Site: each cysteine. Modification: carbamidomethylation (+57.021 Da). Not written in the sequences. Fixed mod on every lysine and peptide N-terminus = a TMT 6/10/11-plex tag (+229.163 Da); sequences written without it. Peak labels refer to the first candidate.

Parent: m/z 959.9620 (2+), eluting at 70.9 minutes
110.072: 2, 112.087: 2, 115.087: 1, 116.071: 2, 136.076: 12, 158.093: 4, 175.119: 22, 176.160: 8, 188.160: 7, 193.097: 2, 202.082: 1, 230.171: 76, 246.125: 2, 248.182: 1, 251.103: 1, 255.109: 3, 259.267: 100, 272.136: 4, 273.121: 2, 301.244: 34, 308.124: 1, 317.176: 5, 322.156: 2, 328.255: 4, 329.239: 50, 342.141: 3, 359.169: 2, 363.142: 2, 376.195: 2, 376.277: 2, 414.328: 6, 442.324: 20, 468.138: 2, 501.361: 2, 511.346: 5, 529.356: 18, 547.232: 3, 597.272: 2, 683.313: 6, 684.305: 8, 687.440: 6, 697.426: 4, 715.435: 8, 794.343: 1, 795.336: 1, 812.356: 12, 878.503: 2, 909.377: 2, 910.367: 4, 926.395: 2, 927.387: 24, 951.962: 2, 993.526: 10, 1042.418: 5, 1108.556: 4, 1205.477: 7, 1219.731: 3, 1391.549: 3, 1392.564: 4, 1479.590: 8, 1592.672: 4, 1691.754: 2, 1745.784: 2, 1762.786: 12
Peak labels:
112.09  imm(R-NH3)
136.08  imm(Y)
158.09  y1-NH3
175.12  y1
202.08  internal SN
230.17  whole tag
251.10  internal YS
272.14  y2-NH3
301.24  a1
308.12  internal SGY
329.24  b1
359.17  y3-NH3
376.20  y3
414.33  a2
442.32  b2
501.36  a3
511.35  b3-H2O
529.36  b3
683.31  y6
687.44  a4
697.43  b4-H2O
715.44  b4
794.34  y7-H2O
795.34  y7-NH3
812.36  y7
878.50  b5
909.38  y8-NH3
926.40  y8
993.53  b6
Assignment: VISWYDNESGYSNR
Estimated confidence: confident
Formula: C82[13C]4H124N21[15N]O28
Calculated mass: 1917.9060 Da
Precursor mass error: +1.8 ppm
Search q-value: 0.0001
Protein: Glyceraldehyde-3-phosphate dehydrogenase 1 (gapA, P09124)
Position in protein: 309-322
Species: Bacillus subtilis
Order not fixed by the main ion series: S9-Y11, S12-N13

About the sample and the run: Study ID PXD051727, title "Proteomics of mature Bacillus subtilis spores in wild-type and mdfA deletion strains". The sample is from Bacillus subtilis PY79. Sample conditions: strain: PY79; material: mature spores; extract: high pH reversed-phase peptide fraction; fraction: 3. The protease used was trypsin. Instrument for these spectra: Orbitrap Fusion.